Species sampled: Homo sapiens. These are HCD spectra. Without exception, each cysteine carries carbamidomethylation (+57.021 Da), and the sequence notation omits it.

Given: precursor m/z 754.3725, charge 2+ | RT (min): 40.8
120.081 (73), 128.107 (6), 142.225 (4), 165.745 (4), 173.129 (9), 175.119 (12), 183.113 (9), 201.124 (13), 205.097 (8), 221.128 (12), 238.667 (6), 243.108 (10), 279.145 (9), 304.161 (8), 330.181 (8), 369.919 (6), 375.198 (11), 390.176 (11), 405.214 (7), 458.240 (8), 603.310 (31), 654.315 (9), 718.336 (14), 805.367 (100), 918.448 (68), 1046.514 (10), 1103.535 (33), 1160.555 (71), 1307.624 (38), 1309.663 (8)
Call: VTFGGQISDEVAER (very strong)
Modifications: none
Bonds covered: 11 of 13
Protein: Voltage-gated potassium channel subunit beta-1 (KCNAB1, Q14722)
Measured neutral mass: 1506.730 Da
Order taken from the database: V1-T2, E10-V11
Matched peaks: y1 at 175.119, y2 at 304.161, y3 at 375.198, y5 at 603.310, y6 at 718.336, y7 at 805.367, y8 at 918.448, y9 at 1046.514, y10 at 1103.535, y11 at 1160.555, y12 at 1307.624, y12(2+) at 654.315, b2 at 201.124, b4 at 405.214, b2-18 at 183.113, b3-18 at 330.181, a2 at 173.129, internal FG at 205.097, internal GGQ at 243.108, internal FGGQ at 390.176, F immonium at 120.081